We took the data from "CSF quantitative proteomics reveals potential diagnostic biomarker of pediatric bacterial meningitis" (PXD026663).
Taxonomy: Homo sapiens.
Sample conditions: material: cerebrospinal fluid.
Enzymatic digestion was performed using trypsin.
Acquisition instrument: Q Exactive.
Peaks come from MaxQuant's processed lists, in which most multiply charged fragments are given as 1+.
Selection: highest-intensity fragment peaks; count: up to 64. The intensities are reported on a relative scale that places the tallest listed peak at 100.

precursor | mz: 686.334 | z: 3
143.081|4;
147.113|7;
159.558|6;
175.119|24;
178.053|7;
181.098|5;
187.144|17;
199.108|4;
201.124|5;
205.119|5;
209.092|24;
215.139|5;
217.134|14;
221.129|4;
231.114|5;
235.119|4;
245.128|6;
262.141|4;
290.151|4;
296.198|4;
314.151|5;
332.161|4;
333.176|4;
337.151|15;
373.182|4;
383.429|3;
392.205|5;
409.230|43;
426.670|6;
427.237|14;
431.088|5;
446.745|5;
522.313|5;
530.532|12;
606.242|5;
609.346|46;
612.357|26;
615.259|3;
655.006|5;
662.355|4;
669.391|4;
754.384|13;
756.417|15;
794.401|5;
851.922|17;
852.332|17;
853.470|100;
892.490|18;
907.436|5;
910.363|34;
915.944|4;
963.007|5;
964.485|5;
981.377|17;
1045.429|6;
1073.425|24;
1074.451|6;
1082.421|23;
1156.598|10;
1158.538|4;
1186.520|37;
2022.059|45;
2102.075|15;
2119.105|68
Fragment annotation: 175.119 y1 | 409.230 y3 | 205.119 y3 2+ | 522.313 y4 | 609.346 y5 | 756.417 y6 | 853.470 y7 | 427.237 y7 2+ | 662.355 y10 2+ | 794.401 y12 2+ | 851.922 y13 2+ | 915.944 y14 2+ | 964.485 y15 2+ | 392.205 y3-NH3 | 907.436 y14-NH3 2+ | 209.092 b2-H2O | 337.151 b3-H2O | 910.363 b7-H2O | 1073.425 b8-H2O | 1186.520 b9-H2O | 199.108 a2 | 201.124 int. SL | 217.134 int. PF-CO | 235.119 int. PH | 245.128 int. PF | 314.151 int. PFS-H2O | 332.161 int. PFS
Candidate: EPQDTYH[+57.0215]YLPFSLPHR (75%)